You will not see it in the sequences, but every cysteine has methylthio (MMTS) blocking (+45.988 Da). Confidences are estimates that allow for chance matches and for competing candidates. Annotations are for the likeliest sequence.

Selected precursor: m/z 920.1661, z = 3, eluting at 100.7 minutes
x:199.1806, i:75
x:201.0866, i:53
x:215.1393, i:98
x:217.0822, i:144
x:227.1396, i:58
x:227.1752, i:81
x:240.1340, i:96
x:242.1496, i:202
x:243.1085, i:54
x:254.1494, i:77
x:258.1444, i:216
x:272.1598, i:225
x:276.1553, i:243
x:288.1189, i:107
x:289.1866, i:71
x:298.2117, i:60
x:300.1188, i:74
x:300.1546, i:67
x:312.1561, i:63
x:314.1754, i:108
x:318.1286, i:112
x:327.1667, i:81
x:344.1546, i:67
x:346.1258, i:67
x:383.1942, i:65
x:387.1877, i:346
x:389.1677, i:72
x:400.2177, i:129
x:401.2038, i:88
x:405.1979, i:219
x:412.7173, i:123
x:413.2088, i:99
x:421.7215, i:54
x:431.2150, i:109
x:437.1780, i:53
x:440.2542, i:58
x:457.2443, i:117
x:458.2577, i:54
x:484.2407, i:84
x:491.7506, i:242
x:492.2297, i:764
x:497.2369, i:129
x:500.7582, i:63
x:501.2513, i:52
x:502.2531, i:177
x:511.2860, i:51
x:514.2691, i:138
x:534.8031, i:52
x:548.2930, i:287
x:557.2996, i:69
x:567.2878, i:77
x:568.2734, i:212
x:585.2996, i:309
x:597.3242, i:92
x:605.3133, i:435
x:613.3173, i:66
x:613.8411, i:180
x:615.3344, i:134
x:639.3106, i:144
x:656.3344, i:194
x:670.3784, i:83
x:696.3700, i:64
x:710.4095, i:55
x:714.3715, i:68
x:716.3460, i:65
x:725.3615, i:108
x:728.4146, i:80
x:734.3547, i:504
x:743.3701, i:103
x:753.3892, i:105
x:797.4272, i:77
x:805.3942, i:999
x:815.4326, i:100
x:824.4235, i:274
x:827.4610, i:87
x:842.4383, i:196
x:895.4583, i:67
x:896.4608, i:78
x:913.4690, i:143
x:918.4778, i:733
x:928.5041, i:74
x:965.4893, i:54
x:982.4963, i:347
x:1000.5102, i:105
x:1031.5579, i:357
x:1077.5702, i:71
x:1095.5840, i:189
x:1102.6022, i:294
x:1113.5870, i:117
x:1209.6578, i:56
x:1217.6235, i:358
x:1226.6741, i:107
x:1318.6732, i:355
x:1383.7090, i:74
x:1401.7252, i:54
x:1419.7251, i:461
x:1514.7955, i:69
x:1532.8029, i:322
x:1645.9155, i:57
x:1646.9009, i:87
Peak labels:
m/z 276.1553: y2
m/z 405.1979: y3
m/z 492.2297: y4
m/z 605.3133: y5
m/z 734.3547: y6
m/z 805.3942: y7
m/z 918.4778: y8
m/z 1031.5579: y9
m/z 1102.6022: y10
m/z 1217.6235: y11
m/z 1318.6732: y12
m/z 1419.7251: y13
m/z 1532.8029: y14
m/z 272.1598: b3
m/z 400.2177: b4
m/z 514.2691: b5
m/z 585.2996: b6
m/z 656.3344: b7
m/z 743.3701: b8
m/z 842.4383: b9
m/z 913.4690: b10
m/z 1000.5102: b11
m/z 1113.5870: b12
m/z 1226.6741: b13
m/z 258.1444: y2-H2O
m/z 387.1877: y3-H2O
m/z 716.3460: y6-H2O
m/z 1401.7252: y13-H2O
m/z 1514.7955: y14-H2O
m/z 254.1494: b3-H2O
m/z 383.1942: b4-NH3
m/z 497.2369: b5-NH3
m/z 567.2878: b6-H2O
m/z 568.2734: b6-NH3
m/z 639.3106: b7-NH3
m/z 725.3615: b8-H2O
m/z 824.4235: b9-H2O
m/z 895.4583: b10-H2O
m/z 896.4608: b10-NH3
m/z 982.4963: b11-H2O
m/z 1095.5840: b12-H2O
m/z 1209.6578: b13-NH3
m/z 199.1806: int LI-CO
m/z 201.0866: int AE
m/z 215.1393: int LT
m/z 217.0822: int TD
m/z 227.1752: int LI
m/z 242.1496: int LQ
m/z 243.1085: int QN
m/z 288.1189: int TDA
m/z 298.2117: int ALI
m/z 300.1188: int TTD-H2O
m/z 300.1546: int DAL
m/z 318.1286: int TTD
m/z 344.1546: int NAAS
m/z 346.1258: int SEE
m/z 389.1677: int TTDA
m/z 401.2038: int TDAL
m/z 431.2150: int LTTD
Peptide candidates:
1. SALQNAASVASLILTTDALIAEISEEK | 99%
Elemental formula: C119H204N30O44; Calculated mass: 2757.4648 Da; Mass error: +4.2 ppm; Intensity explained: 76%; Observed mass: 2757.476 Da; Order taken from the database: S1-L3, E26-K27

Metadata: Enzyme used for proteolysis: trypsin. Instrument for these spectra: Q Exactive.